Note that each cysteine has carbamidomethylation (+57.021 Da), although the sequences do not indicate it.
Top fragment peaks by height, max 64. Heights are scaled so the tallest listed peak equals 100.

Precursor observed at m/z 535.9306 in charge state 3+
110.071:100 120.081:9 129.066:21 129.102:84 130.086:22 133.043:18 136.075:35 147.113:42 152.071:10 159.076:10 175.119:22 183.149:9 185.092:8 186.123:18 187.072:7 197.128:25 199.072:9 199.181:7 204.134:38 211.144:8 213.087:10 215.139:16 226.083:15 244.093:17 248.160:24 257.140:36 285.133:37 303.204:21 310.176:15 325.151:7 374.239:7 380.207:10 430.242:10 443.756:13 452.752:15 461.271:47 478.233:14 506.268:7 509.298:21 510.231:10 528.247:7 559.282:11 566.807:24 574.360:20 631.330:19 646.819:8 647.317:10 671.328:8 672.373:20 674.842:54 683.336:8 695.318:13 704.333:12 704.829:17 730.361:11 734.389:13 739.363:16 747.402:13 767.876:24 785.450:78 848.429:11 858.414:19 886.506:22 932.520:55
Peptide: AGESEDLASRLQSSR
Confidence in the match: 0.99
Other contenders: none found
Modifications: none | Molecular formula: C63H108N22O27 | Theoretical neutral mass: 1604.7754 Da | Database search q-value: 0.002 | Source protein: Golgin subfamily A member 2 (Golga2, Q921M4) | Residues: 248-262 | Organism: Mus musculus | Order taken from the database: A8-S14
Interpreted peaks: 129.066 [b2], 175.119 [y1], 452.752 [y8^2+], 509.298 [y9^2+], 566.807 [y10^2+], 631.330 [y11^2+], 674.842 [y12^2+], 730.361 [y13-H2O^2+], 739.363 [y13^2+], 767.876 [y14^2+]

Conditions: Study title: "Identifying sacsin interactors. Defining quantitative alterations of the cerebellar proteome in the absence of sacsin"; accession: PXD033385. The study covers Homo sapiens and Mus musculus. Conditions of this sample: strain: C57BL/6; material: cerebellum; genotype: wild type; extract: whole tissue lysate (8 M urea); method: Orbitrap Exploris 480. Cleavage enzyme: trypsin. The spectra were recorded with HCD fragmentation.